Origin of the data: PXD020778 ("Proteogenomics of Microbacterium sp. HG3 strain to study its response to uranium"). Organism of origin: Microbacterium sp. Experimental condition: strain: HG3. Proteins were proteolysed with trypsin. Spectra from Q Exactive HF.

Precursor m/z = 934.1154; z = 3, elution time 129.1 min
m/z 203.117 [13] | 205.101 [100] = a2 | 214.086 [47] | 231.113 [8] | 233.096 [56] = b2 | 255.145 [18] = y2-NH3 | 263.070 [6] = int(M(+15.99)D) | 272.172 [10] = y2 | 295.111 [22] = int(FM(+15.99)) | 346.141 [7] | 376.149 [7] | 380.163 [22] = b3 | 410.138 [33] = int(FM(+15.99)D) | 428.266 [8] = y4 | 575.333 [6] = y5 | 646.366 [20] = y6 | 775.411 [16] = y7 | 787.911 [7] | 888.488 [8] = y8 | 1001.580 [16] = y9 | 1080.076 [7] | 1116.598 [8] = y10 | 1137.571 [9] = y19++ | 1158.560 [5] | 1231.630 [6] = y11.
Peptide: TMFM(+15.99)DLETLEWRDDILEAFGVPR (confidence 0.99)
Modified residues: oxidation on M4; Theoretical neutral mass: 2799.3248 Da; Error: -0.1 ppm; Bonds covered: 12 of 22; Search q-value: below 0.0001; Neutral mass: 2799.324 Da